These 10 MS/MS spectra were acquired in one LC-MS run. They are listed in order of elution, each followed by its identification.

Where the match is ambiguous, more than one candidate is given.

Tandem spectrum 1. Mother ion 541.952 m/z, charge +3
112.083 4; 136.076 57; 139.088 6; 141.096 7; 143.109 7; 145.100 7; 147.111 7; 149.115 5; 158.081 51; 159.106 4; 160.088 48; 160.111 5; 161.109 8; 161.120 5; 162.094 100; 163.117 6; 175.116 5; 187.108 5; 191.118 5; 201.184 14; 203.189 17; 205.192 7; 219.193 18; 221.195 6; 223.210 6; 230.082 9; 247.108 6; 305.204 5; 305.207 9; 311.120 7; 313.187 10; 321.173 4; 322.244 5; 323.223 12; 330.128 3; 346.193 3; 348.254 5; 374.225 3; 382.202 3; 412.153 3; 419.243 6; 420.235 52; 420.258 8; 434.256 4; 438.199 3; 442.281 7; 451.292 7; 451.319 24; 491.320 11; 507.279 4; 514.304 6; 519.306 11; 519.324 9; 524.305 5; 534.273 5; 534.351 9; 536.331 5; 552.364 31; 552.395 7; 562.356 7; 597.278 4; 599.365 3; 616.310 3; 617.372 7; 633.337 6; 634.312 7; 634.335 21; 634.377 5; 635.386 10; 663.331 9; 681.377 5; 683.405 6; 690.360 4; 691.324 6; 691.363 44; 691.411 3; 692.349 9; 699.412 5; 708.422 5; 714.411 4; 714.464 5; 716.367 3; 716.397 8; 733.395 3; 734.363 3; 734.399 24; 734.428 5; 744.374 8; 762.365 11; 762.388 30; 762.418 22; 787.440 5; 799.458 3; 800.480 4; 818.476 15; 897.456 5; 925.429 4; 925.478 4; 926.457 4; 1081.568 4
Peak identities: 451.319 (y1 +K[iTRAQ8plex]); 552.364 (y2 +T); 699.412 (y3 +M[Oxidation]); 420.235 (b1 +[iTRAQ8plex]-D); 519.306 (b2 +V); 634.335 (b3 +D); 691.363 (b4 +G); 762.388 (b5 +A); 534.351 (y2-H2O); 681.377 (y3-H2O); 744.374 (b5-H2O); 491.320 (a2); 734.399 (a5); 412.153 (YM[Oxidation]T internal); 136.076 (imm Y)
Putative IDs:
- [iTRAQ8plex]-DVDGAYM[Oxidation]TK[iTRAQ8plex] [0.99]

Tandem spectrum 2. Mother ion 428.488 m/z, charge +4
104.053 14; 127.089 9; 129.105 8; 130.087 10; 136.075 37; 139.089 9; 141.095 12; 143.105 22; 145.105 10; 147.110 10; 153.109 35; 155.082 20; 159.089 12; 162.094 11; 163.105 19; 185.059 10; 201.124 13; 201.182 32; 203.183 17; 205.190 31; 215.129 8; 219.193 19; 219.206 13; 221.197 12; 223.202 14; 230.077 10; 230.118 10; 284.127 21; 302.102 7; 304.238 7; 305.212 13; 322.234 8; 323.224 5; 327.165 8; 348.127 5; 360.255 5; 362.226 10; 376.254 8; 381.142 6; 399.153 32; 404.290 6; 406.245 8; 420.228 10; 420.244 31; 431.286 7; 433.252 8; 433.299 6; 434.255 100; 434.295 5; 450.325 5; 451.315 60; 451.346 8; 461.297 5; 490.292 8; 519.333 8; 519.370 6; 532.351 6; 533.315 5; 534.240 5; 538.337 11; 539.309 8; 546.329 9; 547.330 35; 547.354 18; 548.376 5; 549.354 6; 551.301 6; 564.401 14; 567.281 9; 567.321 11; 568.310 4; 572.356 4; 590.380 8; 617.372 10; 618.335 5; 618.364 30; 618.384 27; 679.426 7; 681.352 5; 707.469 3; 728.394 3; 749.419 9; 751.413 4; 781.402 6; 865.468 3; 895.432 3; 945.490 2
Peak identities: 451.315 (y1 +K[iTRAQ8plex]); 564.401 (y2 +L); 679.426 (y3 +D); 433.252 (y5^2 +GE); 434.255 (b1 +[iTRAQ8plex]-E); 547.330 (b2 +L); 618.384 (b3 +A); 749.419 (b4 +M); 434.295 (y1-NH3); 590.380 (a3); 399.153 (PGED internal); 104.053 (imm M); 305.212 (tag ion)
Putative IDs:
- [iTRAQ8plex]-ELAMPGEDLK[iTRAQ8plex] [0.99]

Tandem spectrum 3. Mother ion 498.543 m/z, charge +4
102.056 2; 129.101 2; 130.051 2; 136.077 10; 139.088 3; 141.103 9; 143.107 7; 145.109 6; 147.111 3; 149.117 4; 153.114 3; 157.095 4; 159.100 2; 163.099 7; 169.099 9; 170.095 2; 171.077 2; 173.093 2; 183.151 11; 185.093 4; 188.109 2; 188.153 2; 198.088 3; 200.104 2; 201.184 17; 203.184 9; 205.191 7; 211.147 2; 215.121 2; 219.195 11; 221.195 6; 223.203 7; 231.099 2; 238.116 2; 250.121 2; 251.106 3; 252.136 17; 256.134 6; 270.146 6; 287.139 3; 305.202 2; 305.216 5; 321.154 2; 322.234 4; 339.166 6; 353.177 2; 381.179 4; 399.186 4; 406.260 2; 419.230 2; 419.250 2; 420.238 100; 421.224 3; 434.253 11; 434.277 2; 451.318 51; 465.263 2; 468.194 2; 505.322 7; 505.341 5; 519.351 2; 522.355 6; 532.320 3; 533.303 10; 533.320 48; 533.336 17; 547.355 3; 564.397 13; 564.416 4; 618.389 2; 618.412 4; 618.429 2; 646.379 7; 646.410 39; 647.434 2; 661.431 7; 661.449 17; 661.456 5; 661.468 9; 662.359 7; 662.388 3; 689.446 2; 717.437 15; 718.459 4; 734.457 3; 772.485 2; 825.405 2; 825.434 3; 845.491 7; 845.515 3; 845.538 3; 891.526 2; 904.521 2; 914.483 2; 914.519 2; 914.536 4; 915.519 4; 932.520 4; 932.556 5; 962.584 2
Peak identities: 451.318 (y1 +K[iTRAQ8plex]); 564.397 (y2 +L); 661.456 (y3 +P); 962.584 (y6 +ATE); 420.238 (b1 +[iTRAQ8plex]-D); 533.320 (b2 +I); 646.410 (b3 +L); 717.437 (b4 +A); 845.515 (b5 +Q); 932.520 (b6 +S); 772.485 (y4-H2O); 914.519 (b6-H2O); 915.519 (b6-NH3); 505.322 (a2); 618.412 (a3); 689.446 (a4); 157.095 (SP-CO internal); 173.093 (AT internal); 185.093 (SP internal); 200.104 (AQ internal); 231.099 (TE internal); 252.136 (PAT-H2O internal); 270.146 (PAT internal); 399.186 (PATE internal); 102.056 (imm E)
Putative IDs:
- [iTRAQ8plex]-DILAQSPATEPLK[iTRAQ8plex] [0.99]

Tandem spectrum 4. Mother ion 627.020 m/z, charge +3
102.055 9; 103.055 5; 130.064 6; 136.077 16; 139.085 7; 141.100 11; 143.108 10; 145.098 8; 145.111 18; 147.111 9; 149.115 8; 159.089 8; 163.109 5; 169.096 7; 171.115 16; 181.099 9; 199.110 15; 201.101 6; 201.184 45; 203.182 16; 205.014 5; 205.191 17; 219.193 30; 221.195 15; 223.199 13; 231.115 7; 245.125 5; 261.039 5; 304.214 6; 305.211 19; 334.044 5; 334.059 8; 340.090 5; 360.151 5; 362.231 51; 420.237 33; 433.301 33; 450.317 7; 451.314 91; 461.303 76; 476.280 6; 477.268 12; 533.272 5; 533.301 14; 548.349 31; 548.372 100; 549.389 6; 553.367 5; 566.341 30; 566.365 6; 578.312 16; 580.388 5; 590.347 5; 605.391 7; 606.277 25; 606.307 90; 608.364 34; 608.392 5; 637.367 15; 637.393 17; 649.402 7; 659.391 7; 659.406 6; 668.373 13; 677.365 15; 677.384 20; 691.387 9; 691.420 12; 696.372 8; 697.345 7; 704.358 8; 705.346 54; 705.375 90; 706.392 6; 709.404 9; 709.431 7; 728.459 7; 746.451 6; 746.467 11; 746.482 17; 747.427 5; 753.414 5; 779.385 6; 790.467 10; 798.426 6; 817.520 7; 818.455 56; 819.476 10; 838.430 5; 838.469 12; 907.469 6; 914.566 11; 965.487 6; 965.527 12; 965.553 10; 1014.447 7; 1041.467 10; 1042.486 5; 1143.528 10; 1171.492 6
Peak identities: 451.314 (y1 +K[iTRAQ8plex]); 548.372 (y2 +P); 746.467 (y4 +PT); 817.520 (y5 +A); 914.566 (y6 +P); 637.393 (y9^2 +VIF); 420.237 (b1 +[iTRAQ8plex]-D); 477.268 (b2 +G); 606.307 (b3 +E); 705.375 (b4 +V); 818.455 (b5 +I); 965.527 (b6 +F); 728.459 (y4-H2O); 578.312 (a3); 790.467 (a5); 102.055 (imm E); 305.211 (tag ion)
Putative IDs:
- [iTRAQ8plex]-DGEVIFPAPTPK[iTRAQ8plex] [0.90]

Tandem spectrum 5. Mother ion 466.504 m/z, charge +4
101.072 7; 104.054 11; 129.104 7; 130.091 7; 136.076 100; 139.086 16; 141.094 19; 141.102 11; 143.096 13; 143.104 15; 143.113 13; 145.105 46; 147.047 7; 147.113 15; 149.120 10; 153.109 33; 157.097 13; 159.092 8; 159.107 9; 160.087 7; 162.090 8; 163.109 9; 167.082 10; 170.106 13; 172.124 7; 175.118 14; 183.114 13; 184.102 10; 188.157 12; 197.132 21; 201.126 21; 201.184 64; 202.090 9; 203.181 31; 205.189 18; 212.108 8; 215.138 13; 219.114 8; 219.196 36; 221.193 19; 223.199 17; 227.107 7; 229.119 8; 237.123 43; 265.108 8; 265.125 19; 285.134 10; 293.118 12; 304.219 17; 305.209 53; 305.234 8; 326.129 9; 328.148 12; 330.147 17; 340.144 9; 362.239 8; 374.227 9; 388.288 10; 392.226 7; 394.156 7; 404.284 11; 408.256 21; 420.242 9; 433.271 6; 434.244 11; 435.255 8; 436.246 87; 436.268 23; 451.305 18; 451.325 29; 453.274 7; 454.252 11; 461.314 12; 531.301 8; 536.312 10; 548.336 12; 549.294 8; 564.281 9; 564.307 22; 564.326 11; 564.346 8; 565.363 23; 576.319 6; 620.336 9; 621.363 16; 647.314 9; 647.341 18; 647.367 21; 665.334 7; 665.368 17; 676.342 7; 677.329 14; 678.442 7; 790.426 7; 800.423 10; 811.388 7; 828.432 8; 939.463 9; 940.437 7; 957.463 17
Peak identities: 451.325 (y1 +K[iTRAQ8plex]); 565.363 (y2 +N); 678.442 (y3 +L); 436.246 (b1 +[iTRAQ8plex]-M); 564.307 (b2 +Q); 665.368 (b3 +T); 828.432 (b4 +Y); 957.463 (b5 +E); 548.336 (y2-NH3); 647.341 (b3-H2O); 811.388 (b4-NH3); 939.463 (b5-H2O); 940.437 (b5-NH3); 408.256 (a1); 536.312 (a2); 800.423 (a4); 101.072 (imm Q); 104.054 (imm M); 136.076 (imm Y)
Putative IDs:
- [iTRAQ8plex]-MQTYEIDLNK[iTRAQ8plex] [0.99]

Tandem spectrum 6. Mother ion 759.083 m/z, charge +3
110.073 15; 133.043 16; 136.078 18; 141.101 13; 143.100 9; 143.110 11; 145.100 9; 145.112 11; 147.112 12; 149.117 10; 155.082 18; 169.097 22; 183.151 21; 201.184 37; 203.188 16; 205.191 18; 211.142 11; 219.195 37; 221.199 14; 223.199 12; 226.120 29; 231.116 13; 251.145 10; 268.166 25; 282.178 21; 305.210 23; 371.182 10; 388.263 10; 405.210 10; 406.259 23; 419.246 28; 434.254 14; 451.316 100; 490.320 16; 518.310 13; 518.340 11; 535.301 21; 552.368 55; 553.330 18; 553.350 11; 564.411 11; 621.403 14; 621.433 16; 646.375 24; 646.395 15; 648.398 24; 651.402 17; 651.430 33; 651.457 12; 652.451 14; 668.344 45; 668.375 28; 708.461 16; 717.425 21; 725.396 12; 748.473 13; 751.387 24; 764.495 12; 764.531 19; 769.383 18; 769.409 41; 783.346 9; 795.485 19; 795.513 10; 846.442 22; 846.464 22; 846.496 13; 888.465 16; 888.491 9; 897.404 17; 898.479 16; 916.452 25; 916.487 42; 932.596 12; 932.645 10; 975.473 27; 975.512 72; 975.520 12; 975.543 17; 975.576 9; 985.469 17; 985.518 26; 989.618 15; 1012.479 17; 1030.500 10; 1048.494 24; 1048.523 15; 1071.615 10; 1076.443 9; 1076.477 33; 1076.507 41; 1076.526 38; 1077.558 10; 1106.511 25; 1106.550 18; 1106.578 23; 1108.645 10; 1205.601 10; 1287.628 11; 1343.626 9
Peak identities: 451.316 (y1 +K[iTRAQ8plex]); 552.368 (y2 +T); 651.430 (y3 +V); 764.531 (y4 +L); 932.596 (y6 +PA); 989.618 (y7 +G); 406.259 (b1 +[iTRAQ8plex]-T); 553.330 (b2 +F); 668.344 (b3 +D); 769.409 (b4 +T); 916.487 (b5 +F); 1076.507 (b6 +C[Carbamidomethyl]); 751.387 (b4-H2O); 898.479 (b5-H2O); 226.120 (GPA internal); 268.166 (PLG internal); 133.043 (imm C(cam)); 305.210 (tag ion)
Putative IDs:
- [iTRAQ8plex]-TFDTFC[Carbamidomethyl]PLGPALVTK[iTRAQ8plex] [0.99]

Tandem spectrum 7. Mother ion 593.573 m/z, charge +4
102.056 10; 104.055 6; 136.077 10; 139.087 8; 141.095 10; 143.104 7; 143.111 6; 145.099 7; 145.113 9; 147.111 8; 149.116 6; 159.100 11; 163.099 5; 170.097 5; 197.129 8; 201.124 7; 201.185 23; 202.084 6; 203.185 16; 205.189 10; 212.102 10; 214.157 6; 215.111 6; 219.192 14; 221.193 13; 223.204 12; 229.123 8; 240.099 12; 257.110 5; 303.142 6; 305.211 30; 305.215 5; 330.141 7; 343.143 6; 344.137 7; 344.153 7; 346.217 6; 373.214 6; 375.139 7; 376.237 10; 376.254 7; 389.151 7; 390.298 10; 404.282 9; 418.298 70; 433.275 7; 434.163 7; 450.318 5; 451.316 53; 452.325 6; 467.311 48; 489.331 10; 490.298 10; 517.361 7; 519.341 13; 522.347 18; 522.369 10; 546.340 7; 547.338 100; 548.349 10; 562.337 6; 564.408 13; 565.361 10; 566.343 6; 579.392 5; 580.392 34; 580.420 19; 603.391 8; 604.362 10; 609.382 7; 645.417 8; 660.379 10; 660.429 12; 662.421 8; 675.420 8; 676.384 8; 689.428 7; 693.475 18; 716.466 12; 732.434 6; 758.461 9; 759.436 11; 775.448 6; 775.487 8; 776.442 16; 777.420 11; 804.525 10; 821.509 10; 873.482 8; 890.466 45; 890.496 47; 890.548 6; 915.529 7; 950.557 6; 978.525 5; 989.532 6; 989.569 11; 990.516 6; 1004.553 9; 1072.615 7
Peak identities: 451.316 (y1 +K[iTRAQ8plex]); 564.408 (y2 +L); 418.298 (b1 +[iTRAQ8plex]-L); 547.338 (b2 +E); 776.442 (b4 +QT); 873.482 (b5 +P); 1004.553 (b6 +M); 804.525 (y5-NH3); 390.298 (a1); 519.341 (a2); 202.084 (GSG internal); 343.143 (MPN internal); 102.056 (imm E); 104.055 (imm M); 305.211 (tag ion)
Putative IDs:
- [iTRAQ8plex]-LEQTPMPNMFGSGLLK[iTRAQ8plex] [0.90]

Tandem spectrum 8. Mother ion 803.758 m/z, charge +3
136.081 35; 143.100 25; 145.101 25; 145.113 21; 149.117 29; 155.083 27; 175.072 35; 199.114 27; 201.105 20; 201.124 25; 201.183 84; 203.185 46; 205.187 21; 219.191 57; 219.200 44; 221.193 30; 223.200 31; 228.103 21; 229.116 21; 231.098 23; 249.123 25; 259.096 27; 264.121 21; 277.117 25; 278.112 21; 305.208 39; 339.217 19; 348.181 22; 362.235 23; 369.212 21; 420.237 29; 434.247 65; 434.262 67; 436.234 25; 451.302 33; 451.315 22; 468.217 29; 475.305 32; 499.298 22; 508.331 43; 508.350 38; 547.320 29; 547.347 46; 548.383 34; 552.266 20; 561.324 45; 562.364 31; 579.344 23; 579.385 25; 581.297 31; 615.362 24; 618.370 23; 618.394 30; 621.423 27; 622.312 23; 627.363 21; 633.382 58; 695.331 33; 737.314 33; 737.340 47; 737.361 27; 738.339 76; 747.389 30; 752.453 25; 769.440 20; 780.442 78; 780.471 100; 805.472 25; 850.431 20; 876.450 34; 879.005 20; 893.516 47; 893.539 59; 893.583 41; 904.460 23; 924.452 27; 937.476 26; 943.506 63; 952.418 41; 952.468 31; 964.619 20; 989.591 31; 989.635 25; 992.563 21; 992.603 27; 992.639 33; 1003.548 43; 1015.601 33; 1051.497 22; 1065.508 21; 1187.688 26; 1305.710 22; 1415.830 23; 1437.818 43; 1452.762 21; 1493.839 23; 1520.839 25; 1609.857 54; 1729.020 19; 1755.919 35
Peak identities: 264.121 (y3 +SSA); 434.262 (b1 +[iTRAQ8plex]-E); 547.347 (b2 +L); 618.370 (b3 +A); 876.450 (b5 +EE); 1437.818 (b7 +K[iTRAQ8plex]E); 879.005 (b10^2 +TAF); 943.506 (b11^2 +E); 1520.839 (b8-H2O)
Putative IDs:
- [iTRAQ8plex]-ELAEEK[iTRAQ8plex]ETAFEFLSSA [0.90]

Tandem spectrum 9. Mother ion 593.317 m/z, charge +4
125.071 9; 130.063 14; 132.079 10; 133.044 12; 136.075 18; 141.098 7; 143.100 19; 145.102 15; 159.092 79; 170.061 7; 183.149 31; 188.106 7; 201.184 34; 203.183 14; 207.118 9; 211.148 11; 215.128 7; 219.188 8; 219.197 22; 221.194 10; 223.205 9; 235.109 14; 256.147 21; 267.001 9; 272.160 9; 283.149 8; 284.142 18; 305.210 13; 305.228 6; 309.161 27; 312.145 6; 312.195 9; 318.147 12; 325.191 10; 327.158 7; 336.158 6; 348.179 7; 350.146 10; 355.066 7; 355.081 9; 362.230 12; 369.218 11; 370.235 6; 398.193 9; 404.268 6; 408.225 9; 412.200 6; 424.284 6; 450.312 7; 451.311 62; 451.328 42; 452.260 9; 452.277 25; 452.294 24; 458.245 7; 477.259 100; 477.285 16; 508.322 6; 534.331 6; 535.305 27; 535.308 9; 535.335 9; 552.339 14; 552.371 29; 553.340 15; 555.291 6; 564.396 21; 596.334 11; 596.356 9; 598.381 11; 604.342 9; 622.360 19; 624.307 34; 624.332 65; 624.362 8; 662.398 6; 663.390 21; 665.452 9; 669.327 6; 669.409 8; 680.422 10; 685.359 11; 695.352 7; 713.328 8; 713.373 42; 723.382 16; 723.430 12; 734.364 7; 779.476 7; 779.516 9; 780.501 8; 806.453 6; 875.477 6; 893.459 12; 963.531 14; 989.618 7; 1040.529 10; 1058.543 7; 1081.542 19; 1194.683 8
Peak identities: 451.311 (y1 +K[iTRAQ8plex]); 552.371 (y2 +T); 680.422 (y3 +Q); 362.230 (b1 +[iTRAQ8plex]-G); 477.259 (b2 +D); 624.332 (b3 +F); 1058.543 (b7); 535.335 (y2-NH3); 663.390 (y3-NH3); 893.459 (b6-H2O); 1040.529 (b7-H2O); 596.334 (a3); 136.075 (imm Y); 159.092 (imm W); 305.210 (tag ion)
Putative IDs:
- [iTRAQ8plex]-GDFVTSFYWPWQTK[iTRAQ8plex] [0.99]

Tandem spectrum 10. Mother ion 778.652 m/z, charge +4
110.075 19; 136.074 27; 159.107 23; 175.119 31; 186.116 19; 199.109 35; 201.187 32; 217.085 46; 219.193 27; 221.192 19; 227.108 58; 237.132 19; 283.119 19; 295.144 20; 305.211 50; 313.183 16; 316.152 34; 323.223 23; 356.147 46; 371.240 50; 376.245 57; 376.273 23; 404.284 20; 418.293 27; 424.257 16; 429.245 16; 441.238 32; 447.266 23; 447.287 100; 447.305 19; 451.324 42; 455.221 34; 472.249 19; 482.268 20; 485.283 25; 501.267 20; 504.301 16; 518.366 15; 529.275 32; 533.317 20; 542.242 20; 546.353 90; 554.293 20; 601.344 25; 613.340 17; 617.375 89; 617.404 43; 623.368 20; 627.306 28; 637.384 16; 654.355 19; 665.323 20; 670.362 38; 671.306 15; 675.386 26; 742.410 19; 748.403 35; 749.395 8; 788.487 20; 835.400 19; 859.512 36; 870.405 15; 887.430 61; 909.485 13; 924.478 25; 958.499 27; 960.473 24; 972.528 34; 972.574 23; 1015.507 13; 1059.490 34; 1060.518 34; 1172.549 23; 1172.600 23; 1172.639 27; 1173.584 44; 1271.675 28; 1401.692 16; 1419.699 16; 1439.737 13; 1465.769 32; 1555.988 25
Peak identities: 175.119 (y1 +R); 371.240 (y3 +PV); 485.283 (y4 +N); 613.340 (y5 +Q); 670.362 (y6 +G); 887.430 (y8 +GC[Carbamidomethyl]); 1059.490 (y10 +TA); 1172.600 (y11 +L); 1271.675 (y12 +V); 376.245 (b1 +[iTRAQ8plex]-A); 447.287 (b2 +A); 546.353 (b3 +V); 617.404 (b4 +A); 972.528 (b7 +PEE); 1419.699 (b25^2); 870.405 (y8-NH3); 518.366 (a3); 316.152 (EVS internal); 356.147 (PEE internal); 542.242 (PEEVS internal); 305.211 (tag ion)
Putative IDs:
- [iTRAQ8plex]-AAVAPEEVSEVIFGHVLTAGC[Carbamidomethyl]GQNPVR [0.99]

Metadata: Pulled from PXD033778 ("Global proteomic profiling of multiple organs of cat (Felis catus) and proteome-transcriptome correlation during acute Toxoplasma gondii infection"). Sample source (organism): Felis catus. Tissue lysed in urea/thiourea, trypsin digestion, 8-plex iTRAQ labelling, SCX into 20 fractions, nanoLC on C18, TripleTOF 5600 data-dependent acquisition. Sample conditions: time: 7 days post-infection. For digestion, trypsin was used. For these measurements the instrument was TripleTOF 5600.